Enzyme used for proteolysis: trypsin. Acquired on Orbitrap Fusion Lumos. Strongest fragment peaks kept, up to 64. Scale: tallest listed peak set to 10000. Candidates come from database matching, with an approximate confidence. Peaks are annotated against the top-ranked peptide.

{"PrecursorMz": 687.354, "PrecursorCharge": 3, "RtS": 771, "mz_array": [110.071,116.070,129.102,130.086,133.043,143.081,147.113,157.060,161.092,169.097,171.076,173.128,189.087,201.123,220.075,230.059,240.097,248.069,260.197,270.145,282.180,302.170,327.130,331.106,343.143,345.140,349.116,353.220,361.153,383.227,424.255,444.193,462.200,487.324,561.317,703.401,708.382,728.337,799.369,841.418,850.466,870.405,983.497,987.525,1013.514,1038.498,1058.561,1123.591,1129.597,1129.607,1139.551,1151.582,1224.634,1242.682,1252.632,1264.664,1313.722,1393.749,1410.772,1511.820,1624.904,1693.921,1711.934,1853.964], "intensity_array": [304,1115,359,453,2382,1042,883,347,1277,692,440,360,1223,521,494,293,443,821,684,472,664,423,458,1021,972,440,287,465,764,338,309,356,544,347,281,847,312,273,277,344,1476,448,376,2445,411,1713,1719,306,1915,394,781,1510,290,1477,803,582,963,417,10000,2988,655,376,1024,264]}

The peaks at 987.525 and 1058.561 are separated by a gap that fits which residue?
The separation is 71.036, consistent with alanine (A) at residue mass 71.037.

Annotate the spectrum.
| m/z | ion |
|---|---|
| 147.113 | y1 |
| 260.197 | y2 |
| 487.324 | y4 |
| 703.401 | y6 |
| 850.466 | y7 |
| 987.525 | y8 |
| 1058.561 | y9 |
| 1129.597 | y10 |
| 1242.682 | y11 |
| 1313.722 | y12 |
| 1410.772 | y13 |
| 1511.820 | y14 |
| 1624.904 | y15 |
| 1711.934 | y16 |
| 189.087 | b2 |
| 349.116 | b3 |
| 129.102 | y1-18 |
| 130.086 | y1-17 |
| 1393.749 | y13-17 |
| 1693.921 | y16-18 |
| 1853.964 | y17-18 |
| 171.076 | b2-18 |
| 331.106 | b3-18 |
| 161.092 | a2 |
| 143.081 | AA internal |
| 169.097 | PA internal |
| 173.128 | SL-28 internal |
| 201.123 | SL internal |
| 220.075 | C[Carbamidomethyl]S-28 internal |
| 230.059 | C[Carbamidomethyl]S-18 internal |
| 248.069 | C[Carbamidomethyl]S internal |
| 270.145 | TPA internal |
| 282.180 | PAL internal |
| 302.170 | SLT internal |
| 343.143 | C[Carbamidomethyl]SL-18 internal |
| 353.220 | PALA internal |
| 361.153 | C[Carbamidomethyl]SL internal |
| 383.227 | LTPA internal |
| 424.255 | PALAA internal |
| 462.200 | TC[Carbamidomethyl]SL internal |
| 561.317 | PALAAH internal |
| 110.071 | Imm-H |
| 133.043 | Imm-C(cam) |

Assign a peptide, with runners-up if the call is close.
STC[Carbamidomethyl]SLTPALAAHFSENLIK 0.99

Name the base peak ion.
What appears at m/z 1410.772 is y13, namely the last 13 residues (PALAAHFSENLIK), charge 1+.

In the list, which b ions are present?
b2 and b3.

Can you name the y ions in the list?
y1, y2, y4, y6, y7, y8, y9, y10, y11, y12, y13, y14, y15 and y16.